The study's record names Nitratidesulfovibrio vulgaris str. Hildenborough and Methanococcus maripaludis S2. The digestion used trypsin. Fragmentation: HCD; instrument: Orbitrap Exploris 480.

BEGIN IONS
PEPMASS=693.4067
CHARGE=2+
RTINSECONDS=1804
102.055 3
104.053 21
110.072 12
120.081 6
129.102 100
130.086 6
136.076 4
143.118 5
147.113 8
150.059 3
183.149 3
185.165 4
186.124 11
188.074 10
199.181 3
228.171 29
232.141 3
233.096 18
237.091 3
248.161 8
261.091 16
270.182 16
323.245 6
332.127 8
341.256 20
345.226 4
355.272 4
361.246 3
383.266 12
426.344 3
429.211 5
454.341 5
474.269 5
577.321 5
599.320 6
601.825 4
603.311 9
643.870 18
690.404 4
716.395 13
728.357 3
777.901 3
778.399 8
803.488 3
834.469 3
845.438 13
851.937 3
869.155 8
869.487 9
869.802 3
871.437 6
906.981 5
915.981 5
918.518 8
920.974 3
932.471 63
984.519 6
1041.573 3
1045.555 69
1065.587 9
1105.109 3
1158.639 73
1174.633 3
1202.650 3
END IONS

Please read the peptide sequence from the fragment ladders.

Taking the precursor at m/z 693.4067 with its charge of 2+, we get a neutral mass of 1384.799 Da.

In the y series, reading runs from the C-terminus and begins at water plus a proton (19.018):
y2 232.141: +213.123 = a gap that could be G + R, or N + V
y3 345.226: +113.085 = L/I
y4 474.269: +129.043 = E
y5 603.311: +129.042 = E
y6 716.395: +113.084 = L/I
y7 845.438: +129.043 = E
y8 932.471: +87.033 = S
y9 1045.555: +113.084 = L/I
y10 1158.639: +113.084 = L/I
How far from the last y ion to MH+? 227.17 = a gap that could be K + V

Here is the b series, read from the N-terminus and starting from a proton (1.007):
b2 228.171: +227.164 = a gap that could be K + V
b3 341.256: +113.085 = L/I
b4 454.341: +113.085 = L/I

These singly charged ions give only part of the sequence: [227.164 Da]LLSELEEL[213.123 Da]. Read L as L or I.

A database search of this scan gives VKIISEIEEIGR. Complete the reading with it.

VK accounts for the 227.164 gap (calc. 227.163).
GR accounts for the 213.123 gap (calc. 213.123).
Calculated mass 1384.793 Da; observed 1384.799 Da.

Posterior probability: 0.99
Peaks accounted for: y2 (232.141); y3 (345.226); y4 (474.269); y5 (603.311); y6 (716.395); y7 (845.438); y8 (932.471); y9 (1045.555); y10 (1158.639); y11²⁺ (643.870); b2 (228.171); b3 (341.256); b4 (454.341); b3-H2O (323.245); a4 (426.344); int KII (355.272); E immonium (102.055)